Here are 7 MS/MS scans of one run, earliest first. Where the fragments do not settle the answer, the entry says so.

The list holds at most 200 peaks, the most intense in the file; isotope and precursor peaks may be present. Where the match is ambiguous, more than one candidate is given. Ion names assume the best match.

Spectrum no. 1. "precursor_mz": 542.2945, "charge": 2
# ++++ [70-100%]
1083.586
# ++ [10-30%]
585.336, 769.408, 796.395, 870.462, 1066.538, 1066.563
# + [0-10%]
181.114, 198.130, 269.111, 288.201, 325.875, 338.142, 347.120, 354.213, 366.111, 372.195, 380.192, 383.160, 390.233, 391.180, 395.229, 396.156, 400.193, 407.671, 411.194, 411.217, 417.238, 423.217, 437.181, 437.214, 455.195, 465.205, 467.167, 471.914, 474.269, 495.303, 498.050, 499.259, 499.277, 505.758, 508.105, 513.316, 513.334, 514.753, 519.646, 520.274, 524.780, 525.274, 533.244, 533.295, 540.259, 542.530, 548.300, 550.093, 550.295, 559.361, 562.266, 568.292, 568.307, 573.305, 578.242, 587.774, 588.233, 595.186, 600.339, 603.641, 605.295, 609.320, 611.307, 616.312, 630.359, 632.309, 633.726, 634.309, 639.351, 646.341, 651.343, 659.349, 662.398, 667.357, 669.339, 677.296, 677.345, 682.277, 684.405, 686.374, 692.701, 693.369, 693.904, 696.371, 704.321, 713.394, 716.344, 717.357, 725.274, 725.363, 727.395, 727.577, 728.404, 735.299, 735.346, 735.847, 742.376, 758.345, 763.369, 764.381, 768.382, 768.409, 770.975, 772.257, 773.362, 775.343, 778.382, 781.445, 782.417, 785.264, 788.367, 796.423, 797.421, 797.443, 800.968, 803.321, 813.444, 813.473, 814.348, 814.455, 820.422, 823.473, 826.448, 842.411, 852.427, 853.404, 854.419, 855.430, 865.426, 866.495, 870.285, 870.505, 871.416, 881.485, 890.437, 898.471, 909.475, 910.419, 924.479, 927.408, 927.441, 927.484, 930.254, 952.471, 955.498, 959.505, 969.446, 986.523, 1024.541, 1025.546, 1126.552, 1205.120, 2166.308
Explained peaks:
288.20: y2
417.24: y3
585.34: y5
684.41: y6
813.44: y7
870.46: y8
400.19: b3
499.26: b4
667.36: b6
796.40: b7
909.48: b8
568.31: y5-NH3
796.42: y7-NH3
383.16: b3-NH3
778.38: b7-H2O
372.20: a3
639.35: a6
881.49: a8
533.30: parent-H2O²⁺
1083.59: parent
Likeliest peptide: (cam)-RGEVPAELR - about even; RGE(cam)VPAELR - less likely
The fragments leave the site open.

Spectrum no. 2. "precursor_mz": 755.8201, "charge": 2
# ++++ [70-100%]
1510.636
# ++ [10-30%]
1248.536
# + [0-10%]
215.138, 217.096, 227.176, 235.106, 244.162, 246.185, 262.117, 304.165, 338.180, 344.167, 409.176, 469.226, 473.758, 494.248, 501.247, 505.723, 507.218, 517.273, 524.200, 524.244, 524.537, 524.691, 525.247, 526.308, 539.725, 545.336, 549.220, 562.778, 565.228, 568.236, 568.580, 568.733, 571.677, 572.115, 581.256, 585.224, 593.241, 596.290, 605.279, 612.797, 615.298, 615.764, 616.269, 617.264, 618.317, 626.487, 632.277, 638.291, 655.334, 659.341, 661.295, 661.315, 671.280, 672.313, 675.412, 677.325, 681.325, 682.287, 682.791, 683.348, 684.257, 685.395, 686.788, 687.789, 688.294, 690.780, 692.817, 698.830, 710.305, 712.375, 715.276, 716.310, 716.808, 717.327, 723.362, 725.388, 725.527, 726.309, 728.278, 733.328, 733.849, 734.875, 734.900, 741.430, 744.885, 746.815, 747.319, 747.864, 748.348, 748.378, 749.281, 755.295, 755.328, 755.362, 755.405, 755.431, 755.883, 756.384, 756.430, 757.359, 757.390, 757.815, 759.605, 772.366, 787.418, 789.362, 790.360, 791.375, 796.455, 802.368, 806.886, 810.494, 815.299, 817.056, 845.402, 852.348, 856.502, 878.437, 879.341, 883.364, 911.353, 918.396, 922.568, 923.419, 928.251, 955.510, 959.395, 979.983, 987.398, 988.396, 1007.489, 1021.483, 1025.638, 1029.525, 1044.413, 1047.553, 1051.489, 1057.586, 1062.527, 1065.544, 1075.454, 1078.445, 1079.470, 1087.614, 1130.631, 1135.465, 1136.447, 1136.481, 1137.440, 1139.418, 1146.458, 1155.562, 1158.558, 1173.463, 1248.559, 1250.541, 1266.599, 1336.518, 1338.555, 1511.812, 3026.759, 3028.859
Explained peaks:
338.18: y2
524.24: y4
661.32: y5
789.36: y6
918.40: y7
1078.45: y8
539.73: y8²⁺
1135.47: y9
568.24: y9²⁺
1248.54: y10
682.29: y11²⁺
593.24: b5
987.40: b8
1044.41: b9
1173.46: b10
1336.52: b11
507.22: y4-NH3
615.76: y10-H2O²⁺
616.27: y10-NH3²⁺
235.11: a2
959.40: a8
746.82: parent-H2O²⁺
1510.64: parent
568.73: y9²⁺ M+1
682.79: y11²⁺ M+1
747.32: parent-H2O²⁺ M+1
790.36: y6 M+1
988.40: b8 M+1
Likeliest peptide: FDIGC(cam)EQHGEYR - almost certain
Calculated monoisotopic mass: 1509.6307 Da

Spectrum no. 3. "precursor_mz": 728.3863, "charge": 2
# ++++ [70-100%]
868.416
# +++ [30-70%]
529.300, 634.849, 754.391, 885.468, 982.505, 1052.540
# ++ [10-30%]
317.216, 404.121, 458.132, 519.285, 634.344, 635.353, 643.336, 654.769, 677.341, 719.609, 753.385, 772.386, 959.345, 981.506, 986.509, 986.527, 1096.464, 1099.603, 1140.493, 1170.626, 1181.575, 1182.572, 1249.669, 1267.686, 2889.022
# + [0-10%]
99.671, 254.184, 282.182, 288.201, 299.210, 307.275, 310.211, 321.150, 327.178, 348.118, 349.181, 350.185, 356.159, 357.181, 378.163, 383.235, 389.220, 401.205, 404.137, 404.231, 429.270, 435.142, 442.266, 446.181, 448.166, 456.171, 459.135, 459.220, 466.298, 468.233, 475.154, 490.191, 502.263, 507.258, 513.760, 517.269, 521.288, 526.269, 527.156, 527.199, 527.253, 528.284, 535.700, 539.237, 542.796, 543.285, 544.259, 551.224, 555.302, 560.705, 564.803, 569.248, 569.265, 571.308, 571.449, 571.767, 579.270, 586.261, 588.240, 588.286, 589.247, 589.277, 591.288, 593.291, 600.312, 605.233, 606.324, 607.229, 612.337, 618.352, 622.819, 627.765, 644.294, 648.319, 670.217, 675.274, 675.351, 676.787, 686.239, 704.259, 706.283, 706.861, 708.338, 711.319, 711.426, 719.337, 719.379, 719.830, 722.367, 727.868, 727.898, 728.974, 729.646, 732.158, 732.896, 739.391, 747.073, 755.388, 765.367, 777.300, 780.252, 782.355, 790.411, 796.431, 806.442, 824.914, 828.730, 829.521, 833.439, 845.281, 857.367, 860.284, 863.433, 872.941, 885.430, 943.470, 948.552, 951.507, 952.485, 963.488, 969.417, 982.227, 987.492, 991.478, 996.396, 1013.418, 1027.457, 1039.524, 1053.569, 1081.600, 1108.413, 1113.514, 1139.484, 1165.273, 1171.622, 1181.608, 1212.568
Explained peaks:
317.22: y2
529.30: y4
643.34: y5
772.39: y6
885.47: y7
986.51: y8
1099.60: y9
1170.63: y10
1267.69: y11
634.34: y11²⁺
357.18: b4
571.31: b6
1081.60: y9-H2O
1249.67: y11-H2O
719.38: parent-H2O²⁺
282.18: PAI internal
456.17: ENPD internal
1171.62: y10 M+1
Likeliest peptide: STPAITLENPDIK(cam) - about even

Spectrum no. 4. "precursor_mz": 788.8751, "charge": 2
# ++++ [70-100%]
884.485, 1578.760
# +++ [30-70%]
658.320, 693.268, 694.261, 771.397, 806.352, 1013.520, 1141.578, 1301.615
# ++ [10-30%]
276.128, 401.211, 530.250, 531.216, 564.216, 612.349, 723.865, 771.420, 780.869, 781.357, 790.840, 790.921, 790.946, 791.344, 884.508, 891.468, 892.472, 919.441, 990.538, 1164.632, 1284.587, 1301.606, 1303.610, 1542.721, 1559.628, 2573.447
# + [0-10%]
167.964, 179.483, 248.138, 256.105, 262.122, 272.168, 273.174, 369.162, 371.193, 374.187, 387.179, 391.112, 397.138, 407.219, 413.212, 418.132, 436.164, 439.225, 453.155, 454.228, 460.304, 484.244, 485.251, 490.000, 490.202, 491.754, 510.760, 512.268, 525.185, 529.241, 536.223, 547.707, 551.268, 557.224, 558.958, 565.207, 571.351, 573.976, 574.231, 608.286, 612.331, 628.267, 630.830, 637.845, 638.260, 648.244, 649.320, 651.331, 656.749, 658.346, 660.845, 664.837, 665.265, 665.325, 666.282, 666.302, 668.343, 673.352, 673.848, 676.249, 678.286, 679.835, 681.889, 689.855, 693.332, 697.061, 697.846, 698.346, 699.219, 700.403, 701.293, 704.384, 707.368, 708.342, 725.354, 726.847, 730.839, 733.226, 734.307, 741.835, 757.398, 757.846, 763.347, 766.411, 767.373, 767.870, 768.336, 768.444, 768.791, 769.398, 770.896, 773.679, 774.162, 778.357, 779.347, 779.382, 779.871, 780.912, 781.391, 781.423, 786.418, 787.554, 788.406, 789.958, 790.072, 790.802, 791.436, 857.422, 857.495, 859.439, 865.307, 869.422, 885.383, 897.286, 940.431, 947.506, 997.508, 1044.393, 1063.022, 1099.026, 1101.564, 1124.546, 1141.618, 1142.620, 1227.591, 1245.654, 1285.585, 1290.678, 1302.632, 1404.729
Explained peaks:
272.17: y2
401.21: y3
530.25: y4
658.32: y5
771.40: y6
884.49: y7
1013.52: y8
1141.58: y9
1301.62: y10
276.13: b2
436.16: b3
564.22: b4
693.27: b5
806.35: b6
919.44: b7
1124.55: y9-NH3
1284.59: y10-NH3
676.25: b5-NH3
248.14: a2
536.22: a4
665.27: a5
778.36: a6
779.87: parent-H2O²⁺
371.19: QEL internal
565.21: FC(cam)QE internal
1285.59: y10-NH3 M+1
Likeliest peptide: (cam)-AFC(cam)QELLQEEPR - more likely than not

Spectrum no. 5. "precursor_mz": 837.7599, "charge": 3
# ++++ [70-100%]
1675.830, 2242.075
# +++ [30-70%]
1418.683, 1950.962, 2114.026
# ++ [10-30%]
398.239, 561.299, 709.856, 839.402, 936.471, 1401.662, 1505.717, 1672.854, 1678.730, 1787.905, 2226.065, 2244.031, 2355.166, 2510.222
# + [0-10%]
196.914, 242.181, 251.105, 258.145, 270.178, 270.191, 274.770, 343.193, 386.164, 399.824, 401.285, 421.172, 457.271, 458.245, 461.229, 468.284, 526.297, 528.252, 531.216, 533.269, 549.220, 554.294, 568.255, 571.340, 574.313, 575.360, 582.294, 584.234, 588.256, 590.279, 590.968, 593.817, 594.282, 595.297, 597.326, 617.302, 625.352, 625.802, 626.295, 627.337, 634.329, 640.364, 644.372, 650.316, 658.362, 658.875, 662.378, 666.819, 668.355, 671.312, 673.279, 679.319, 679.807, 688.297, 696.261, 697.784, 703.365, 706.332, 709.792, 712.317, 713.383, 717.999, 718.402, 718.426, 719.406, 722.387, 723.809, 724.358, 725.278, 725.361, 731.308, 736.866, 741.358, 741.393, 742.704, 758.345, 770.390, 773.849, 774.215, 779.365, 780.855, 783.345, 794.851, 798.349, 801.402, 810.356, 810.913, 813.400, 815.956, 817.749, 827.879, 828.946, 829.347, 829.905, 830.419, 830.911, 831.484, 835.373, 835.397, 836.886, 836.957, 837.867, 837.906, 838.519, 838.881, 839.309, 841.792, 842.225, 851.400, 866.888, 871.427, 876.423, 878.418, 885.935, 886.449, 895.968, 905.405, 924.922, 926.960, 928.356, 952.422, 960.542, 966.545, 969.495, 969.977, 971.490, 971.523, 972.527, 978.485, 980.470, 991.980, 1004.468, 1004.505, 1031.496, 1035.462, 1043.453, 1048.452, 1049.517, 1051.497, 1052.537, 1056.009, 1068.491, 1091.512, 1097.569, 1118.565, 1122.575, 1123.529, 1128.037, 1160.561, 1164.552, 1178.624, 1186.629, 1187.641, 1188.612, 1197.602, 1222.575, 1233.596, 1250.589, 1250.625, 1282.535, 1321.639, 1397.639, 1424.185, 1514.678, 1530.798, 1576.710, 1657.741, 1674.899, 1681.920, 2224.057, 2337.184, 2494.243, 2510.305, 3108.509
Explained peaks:
718.40: y7
831.48: y8
960.54: y9
1186.63: y11
593.82: y11²⁺
722.39: y13²⁺
1530.80: y14
830.42: y15²⁺
1787.91: y16
1950.96: y17
2114.03: y18
2242.08: y19
2355.17: y20
270.18: b2
398.24: b3
561.30: b4
724.36: b5
1068.49: b8
258.15: y2-NH3
457.27: y4-H2O
713.38: y13-H2O²⁺
885.94: y16-NH3²⁺
2224.06: y19-H2O
835.40: b6-NH3
421.17: YQE internal
584.23: YYQE internal
1187.64: y11 M+1
Likeliest peptide: (cam)-VLQYYQESEKPEELGSVTVQK - highly likely
Calculated monoisotopic mass: 2510.2540 Da

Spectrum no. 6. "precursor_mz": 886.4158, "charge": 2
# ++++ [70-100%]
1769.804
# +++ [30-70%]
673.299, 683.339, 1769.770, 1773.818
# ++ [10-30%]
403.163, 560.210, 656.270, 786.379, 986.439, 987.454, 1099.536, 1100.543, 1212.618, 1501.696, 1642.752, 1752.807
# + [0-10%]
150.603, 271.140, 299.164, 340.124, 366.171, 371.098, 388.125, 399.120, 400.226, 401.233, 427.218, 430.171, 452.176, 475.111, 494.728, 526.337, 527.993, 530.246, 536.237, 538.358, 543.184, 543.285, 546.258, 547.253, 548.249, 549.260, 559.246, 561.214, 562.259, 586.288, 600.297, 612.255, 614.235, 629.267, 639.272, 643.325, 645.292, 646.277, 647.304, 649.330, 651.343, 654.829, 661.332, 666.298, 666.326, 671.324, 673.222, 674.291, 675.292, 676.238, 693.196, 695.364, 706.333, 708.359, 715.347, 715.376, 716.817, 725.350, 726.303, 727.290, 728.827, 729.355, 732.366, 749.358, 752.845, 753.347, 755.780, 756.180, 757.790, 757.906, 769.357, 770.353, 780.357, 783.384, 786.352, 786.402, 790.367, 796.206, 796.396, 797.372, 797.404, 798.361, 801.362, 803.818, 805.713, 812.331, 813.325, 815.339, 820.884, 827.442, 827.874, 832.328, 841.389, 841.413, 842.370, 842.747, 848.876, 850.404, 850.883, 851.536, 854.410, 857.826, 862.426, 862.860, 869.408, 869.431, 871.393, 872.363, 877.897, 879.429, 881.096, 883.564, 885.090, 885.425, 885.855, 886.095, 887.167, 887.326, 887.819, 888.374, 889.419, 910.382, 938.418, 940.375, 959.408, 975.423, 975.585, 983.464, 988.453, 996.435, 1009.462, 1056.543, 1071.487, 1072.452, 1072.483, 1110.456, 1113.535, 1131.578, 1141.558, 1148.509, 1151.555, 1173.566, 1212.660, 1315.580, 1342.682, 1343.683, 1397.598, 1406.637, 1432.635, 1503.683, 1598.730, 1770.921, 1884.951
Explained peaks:
400.23: y4
586.29: y6
683.34: y7
798.36: y8
986.44: y10
1099.54: y11
1212.62: y12
671.32: y13²⁺
1501.70: y14
271.14: b2
560.21: b4
673.30: b5
786.38: b6
1315.58: b11
666.33: y7-NH3
780.36: y8-H2O
543.18: b4-NH3
656.27: b5-NH3
769.36: b6-NH3
869.41: b7-H2O
1071.49: b9-H2O
1072.45: b9-NH3
877.90: parent-NH3²⁺
403.16: C(cam)EI internal
561.21: b4 M+1
1100.54: y11 M+1
Likeliest peptide: (cam)-NVC(cam)EILTSDPEGGPAR - about even

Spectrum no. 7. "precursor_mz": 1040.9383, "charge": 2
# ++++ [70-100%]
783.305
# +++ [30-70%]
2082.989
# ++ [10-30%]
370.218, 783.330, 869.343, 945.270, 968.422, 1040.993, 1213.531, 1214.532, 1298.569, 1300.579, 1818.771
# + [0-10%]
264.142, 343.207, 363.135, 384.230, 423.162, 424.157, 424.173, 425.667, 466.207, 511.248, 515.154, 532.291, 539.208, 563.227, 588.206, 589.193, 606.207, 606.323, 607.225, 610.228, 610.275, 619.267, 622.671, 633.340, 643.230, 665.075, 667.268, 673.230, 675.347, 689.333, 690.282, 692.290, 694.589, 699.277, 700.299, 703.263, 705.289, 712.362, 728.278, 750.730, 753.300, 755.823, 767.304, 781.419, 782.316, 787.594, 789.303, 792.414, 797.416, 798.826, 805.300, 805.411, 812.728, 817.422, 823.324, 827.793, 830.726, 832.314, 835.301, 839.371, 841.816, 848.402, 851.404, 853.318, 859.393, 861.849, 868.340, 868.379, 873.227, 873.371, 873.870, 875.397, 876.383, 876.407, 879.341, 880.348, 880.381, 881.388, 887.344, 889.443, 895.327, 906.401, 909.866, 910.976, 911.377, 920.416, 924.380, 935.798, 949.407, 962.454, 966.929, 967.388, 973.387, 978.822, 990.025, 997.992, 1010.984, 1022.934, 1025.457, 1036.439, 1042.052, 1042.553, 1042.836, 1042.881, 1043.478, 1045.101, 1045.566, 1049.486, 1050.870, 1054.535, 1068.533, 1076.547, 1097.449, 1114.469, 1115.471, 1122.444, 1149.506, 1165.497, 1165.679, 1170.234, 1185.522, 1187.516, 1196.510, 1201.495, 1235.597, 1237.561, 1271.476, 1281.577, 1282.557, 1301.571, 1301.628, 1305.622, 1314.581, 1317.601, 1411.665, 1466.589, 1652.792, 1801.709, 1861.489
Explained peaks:
423.16: y3
767.30: y6
868.34: y7
1201.50: y10
1298.57: y11
1411.67: y12
783.31: b6
967.39: b8
1114.47: b9
1213.53: b10
1314.58: b11
1818.77: b15
909.87: b15²⁺
949.41: y8-H2O
363.14: b3-H2O
1097.45: b9-NH3
1196.51: b10-NH3
1801.71: b15-NH3
1185.52: a10
1214.53: b10 M+1
Likeliest peptide: HDQEC(cam)LPSFVTTENC(cam)PF - about even

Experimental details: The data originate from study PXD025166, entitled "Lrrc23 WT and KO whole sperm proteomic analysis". Taxon: Mus musculus. The sample: material: sperm; genotype: wild type; extract: urea lysate, trypsin digest. Protein digestion was performed with trypsin. The mass spectrometer was timsTOF Pro.